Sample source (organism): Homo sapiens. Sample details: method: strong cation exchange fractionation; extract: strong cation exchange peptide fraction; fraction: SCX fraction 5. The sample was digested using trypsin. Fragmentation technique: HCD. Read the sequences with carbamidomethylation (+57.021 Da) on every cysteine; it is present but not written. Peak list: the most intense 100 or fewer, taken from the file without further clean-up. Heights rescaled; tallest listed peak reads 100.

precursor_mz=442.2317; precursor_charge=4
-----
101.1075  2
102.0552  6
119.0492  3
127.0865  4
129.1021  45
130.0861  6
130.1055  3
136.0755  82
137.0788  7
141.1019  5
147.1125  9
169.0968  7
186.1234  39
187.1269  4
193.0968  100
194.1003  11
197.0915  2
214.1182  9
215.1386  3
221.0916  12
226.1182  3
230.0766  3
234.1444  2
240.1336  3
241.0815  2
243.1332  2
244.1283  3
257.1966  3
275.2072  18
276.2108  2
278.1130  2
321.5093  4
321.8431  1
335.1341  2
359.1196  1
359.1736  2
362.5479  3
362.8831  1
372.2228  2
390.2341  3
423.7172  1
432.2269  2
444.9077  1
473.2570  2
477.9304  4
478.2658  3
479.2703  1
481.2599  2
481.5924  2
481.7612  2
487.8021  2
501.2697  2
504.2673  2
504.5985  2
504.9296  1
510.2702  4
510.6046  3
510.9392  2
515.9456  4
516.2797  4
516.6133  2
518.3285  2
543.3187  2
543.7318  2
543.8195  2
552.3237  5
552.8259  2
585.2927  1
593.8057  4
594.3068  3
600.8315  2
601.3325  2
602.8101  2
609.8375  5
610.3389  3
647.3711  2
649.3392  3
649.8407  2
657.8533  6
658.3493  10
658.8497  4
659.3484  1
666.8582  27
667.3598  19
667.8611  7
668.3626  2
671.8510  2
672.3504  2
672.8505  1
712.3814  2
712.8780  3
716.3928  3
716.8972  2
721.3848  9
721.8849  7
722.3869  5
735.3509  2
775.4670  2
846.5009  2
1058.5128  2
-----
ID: GYNVNDEKAKEKDKK, 99%
Theoretical neutral mass: 1764.9006 Da; Precursor error: -1.7 ppm; Intensity explained: 80%
Explained peaks: 101.1075 K immonium; 102.0552 E immonium; 129.1021 y1-H2O; 130.0861 y1-NH3; 130.1055 y1-H2O isotope; 136.0755 Y immonium; 137.0788 Y immonium isotope; 147.1125 y1; 186.1234 int NV-CO; 187.1269 int NV-CO isotope; 193.0968 a2; 194.1003 a2 isotope; 214.1182 int NV; 221.0916 b2; 230.0766 int ND; 244.1283 int KD; 257.1966 y2-H2O; 275.2072 y2; 276.2108 y2 isotope; 278.1130 int YN; 335.1341 b3; 359.1196 int NDE; 372.2228 y3-H2O; 390.2341 y3; 444.9077 y11³⁺; 477.9304 y12³⁺; 478.2658 y12³⁺ isotope; 487.8021 y8²⁺; 515.9456 y13³⁺; 516.2797 y13³⁺ isotope; 516.6133 y13³⁺ 2nd isotope; 518.3285 y4; 543.3187 y9-H2O²⁺; 543.8195 y9-H2O²⁺ isotope; 552.3237 y9²⁺; 552.8259 y9²⁺ isotope; 600.8315 y10-H2O²⁺; 601.3325 y10-H2O²⁺ isotope; 609.8375 y10²⁺; 610.3389 y10²⁺ isotope; 647.3711 y5; 657.8533 y11-H2O²⁺; 658.3493 y11-NH3²⁺; 658.8497 y11-NH3²⁺ isotope; 659.3484 y11-NH3²⁺ 2nd isotope; 666.8582 y11²⁺; 667.3598 y11²⁺ isotope; 667.8611 y11²⁺ 2nd isotope; 668.3626 y11²⁺ 3rd isotope; 716.3928 y12²⁺; 716.8972 y12²⁺ isotope; 775.4670 y6; 846.5009 y7